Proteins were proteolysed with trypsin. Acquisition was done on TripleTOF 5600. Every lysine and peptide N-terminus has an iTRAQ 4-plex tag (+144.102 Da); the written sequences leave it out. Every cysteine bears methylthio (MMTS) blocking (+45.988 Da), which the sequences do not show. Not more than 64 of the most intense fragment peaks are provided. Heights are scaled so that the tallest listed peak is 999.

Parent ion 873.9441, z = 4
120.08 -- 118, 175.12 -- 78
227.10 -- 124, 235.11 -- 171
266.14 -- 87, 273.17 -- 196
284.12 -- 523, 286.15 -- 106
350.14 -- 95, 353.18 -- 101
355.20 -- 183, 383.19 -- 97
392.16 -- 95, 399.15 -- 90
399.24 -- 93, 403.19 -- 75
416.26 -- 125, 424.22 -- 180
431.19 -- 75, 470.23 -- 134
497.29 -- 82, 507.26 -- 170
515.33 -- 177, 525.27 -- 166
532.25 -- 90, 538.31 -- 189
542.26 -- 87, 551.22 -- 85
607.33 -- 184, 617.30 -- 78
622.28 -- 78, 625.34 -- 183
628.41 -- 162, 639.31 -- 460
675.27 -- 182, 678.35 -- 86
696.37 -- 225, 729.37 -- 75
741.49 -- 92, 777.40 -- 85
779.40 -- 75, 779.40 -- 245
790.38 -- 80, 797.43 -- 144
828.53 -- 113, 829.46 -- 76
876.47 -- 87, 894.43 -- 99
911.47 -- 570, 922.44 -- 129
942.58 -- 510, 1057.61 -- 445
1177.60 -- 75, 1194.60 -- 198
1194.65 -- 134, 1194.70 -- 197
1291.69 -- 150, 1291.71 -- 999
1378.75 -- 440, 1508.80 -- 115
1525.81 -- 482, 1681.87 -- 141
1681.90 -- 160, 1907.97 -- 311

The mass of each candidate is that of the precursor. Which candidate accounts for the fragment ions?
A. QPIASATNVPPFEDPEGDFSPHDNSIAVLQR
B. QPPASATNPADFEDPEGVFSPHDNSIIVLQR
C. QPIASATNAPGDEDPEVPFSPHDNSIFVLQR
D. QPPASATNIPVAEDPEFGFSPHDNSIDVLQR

QPPASATNPADFEDPEGVFSPHDNSIIVLQR, option B. Matched b and y fragment ions: 5 for A, 21 for B, 4 for C and 10 for D.

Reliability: secure, 99%
Labelled peaks: 120.08 (imm. F); 175.12 (y1); 227.10 (int. PE); 273.17 (b1); 284.12 (int. PAD); 286.15 (y2-17); 350.14 (int. PHD); 353.18 (int. PPAS); 399.15 (int. DPEG); 399.24 (y3-17); 416.26 (y3); 424.22 (int. PPASA); 431.19 (int. PADF); 515.33 (y4); 525.27 (int. PPASAT); 538.31 (b4); 542.26 (int. PASATN); 551.22 (int. PHDNS); 607.33 (b5-18); 625.34 (b5); 628.41 (y5); 696.37 (b6); 741.49 (y6); 779.40 (b7-18); 797.43 (b7); 828.53 (y7); 894.43 (b8-17); 911.47 (b8); 942.58 (y8); 1057.61 (y9); 1194.60 (b11); 1194.65 (y10); 1291.71 (y11); 1378.75 (y12); 1508.80 (y13-17); 1525.81 (y13); 1681.90 (y15); 1907.97 (y17)